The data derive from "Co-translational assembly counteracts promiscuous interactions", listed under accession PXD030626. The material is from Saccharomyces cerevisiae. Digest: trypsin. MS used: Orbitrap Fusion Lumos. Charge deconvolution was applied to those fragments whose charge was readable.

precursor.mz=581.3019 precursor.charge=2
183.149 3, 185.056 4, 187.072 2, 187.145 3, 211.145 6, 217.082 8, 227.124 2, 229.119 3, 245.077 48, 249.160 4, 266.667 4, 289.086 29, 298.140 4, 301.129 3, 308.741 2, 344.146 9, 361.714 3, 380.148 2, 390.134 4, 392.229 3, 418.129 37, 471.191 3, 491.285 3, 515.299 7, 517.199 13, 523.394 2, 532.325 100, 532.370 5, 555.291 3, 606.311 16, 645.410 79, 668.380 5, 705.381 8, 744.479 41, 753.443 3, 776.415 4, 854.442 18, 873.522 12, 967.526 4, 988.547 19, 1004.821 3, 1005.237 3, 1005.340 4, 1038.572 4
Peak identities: 532.325 y4 | 266.667 y4++ | 645.410 y5 +L | 744.479 y6 +V | 873.522 y7 +E | 988.547 y8 +D | 289.086 b2 +(+42.01)-MD | 418.129 b3 +E | 517.199 b4 +V | 515.299 y4-NH3 | 390.134 a3 | 183.149 internal LP-CO | 211.145 internal LP | 217.082 internal DE-CO | 229.119 internal EV | 245.077 internal DE | 344.146 internal DEV
First choice: (+42.01)-MDEVLPLFR
Confidence: 99%
Alternatives: none
Calculated monoisotopic mass: 1160.5900 Da; Share of listed intensity explained: 78%; Bond coverage: 5 of 8; Taxon: Saccharomyces cerevisiae